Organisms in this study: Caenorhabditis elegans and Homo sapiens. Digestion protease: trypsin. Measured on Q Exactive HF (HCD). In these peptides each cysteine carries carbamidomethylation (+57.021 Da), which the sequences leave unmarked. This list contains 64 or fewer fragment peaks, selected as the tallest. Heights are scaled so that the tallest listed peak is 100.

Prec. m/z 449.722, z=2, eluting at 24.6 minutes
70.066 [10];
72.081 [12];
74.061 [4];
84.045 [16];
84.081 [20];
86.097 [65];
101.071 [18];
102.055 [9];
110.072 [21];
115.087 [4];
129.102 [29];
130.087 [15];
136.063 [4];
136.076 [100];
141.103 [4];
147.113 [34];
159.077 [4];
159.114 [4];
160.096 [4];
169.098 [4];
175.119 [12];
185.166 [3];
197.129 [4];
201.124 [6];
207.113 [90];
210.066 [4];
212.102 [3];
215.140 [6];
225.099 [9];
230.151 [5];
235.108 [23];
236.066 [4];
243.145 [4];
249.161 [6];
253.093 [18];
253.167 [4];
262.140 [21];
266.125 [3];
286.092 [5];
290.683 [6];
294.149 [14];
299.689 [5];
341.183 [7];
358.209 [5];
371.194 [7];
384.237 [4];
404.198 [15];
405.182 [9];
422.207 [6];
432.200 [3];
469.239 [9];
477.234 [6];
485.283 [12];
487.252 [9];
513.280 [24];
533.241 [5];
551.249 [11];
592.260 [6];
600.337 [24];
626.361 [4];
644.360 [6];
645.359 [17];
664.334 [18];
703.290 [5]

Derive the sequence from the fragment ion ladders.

The precursor has m/z 449.722 and charge 2+, which gives a neutral mass of 897.429 Da.

y-ion ladder, read starting at the C-terminus, from H2O plus a proton (19.018):
y1 147.113: +128.095 = K
y2 294.149: +147.036 = M(+15.99)
y3 422.207: +128.058 = Q
y4 551.249: +129.042 = E
y5 664.334: +113.085 = L/I
Remainder from the last y ion to MH+: 234.10 = a gap that could be A + Y, or F + S, or H + P

b ladder, starting at 1.007 for a proton, read from the N-terminus:
b2 235.108: +234.101 = a gap that could be A + Y, or F + S, or H + P
b4 477.234: +242.126 = a gap that could be E + L/I, or K + N
The gap from the last b ion to the whole peptide (MH+, less water) is 403.19, which corresponds to a gap, left open

From these steps alone: [234.101]LEQM[+15.9949]K. Each L may be isoleucine.

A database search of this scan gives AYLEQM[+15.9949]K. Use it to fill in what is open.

234.101: AY, 234.100 by calculation
Whole peptide: calculated 897.427 Da, measured 897.429.

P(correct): 0.99
Fragment matches:
mz,ion
84.05,Imm-E-H2O
84.08,Imm-K-NH3
86.10,Imm-L/I
101.07,Imm-Q
102.06,Imm-E
129.10,y1-H2O+
130.09,y1-NH3+
136.08,Imm-Y
147.11,y1+
207.11,a2+
230.15,y2-CH4SO+
235.11,b2+
294.15,y2+
358.21,y3-CH4SO+
371.19,internal-LEQ
404.20,y3-H2O+
405.18,y3-NH3+
422.21,y3+
477.23,b4+
487.25,y4-CH4SO+
533.24,y4-H2O+
551.25,y4+
600.34,y5-CH4SO+
664.33,y5+